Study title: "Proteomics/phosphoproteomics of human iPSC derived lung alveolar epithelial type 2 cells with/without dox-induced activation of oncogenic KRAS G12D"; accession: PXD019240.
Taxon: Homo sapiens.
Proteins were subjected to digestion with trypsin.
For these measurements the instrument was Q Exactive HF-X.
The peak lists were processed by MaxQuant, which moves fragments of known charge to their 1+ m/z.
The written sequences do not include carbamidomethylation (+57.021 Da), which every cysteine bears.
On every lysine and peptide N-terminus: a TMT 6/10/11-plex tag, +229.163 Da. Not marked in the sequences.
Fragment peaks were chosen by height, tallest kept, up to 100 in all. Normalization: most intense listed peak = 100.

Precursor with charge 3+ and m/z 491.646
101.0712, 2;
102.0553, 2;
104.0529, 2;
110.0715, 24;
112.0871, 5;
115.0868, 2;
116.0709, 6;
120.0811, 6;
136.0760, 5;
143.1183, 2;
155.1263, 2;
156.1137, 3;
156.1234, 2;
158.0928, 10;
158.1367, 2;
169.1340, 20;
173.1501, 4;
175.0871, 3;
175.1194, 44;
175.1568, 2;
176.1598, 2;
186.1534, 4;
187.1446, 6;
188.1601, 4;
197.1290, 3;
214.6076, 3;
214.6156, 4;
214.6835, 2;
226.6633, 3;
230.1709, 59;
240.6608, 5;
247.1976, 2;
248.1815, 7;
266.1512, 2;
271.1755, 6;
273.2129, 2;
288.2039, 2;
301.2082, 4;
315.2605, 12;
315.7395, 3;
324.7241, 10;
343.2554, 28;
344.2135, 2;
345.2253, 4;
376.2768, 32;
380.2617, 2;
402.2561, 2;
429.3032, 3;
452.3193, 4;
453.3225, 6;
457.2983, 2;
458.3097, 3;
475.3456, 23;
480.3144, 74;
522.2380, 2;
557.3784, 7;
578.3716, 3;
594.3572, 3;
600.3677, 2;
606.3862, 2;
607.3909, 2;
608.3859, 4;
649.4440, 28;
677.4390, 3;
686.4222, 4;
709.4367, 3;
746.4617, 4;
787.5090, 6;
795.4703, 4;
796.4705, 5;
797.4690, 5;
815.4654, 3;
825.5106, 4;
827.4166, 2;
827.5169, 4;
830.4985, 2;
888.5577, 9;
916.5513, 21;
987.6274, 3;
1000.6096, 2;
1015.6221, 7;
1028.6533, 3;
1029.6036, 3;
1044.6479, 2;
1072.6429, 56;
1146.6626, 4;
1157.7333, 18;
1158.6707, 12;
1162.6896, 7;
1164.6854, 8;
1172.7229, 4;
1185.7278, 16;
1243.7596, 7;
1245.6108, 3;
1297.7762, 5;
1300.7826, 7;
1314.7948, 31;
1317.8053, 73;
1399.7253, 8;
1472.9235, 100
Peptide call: AKEEVGLLR (secure, 99%)
Modifications: only the fixed ones; Calculated monoisotopic mass: 1471.9128 Da; Intensity explained: 39%
Ions assigned:
* 102.0553 = imm. E
* 112.0871 = imm. R-NH3
* 158.0928 = y1-NH3
* 175.1194 = y1
* 230.1709 = intact tag
* 271.1755 = y2-NH3
* 273.2129 = a1
* 288.2039 = y2
* 301.2082 = b1
* 458.3097 = y4
* 557.3784 = y5
* 686.4222 = y6
* 787.5090 = b3
* 815.4654 = y7
* 888.5577 = a4
* 916.5513 = b4
* 987.6274 = a5
* 1015.6221 = b5
* 1044.6479 = a6
* 1072.6429 = b6
* 1157.7333 = a7
* 1172.7229 = y8
* 1185.7278 = b7
* 1472.9235 = prec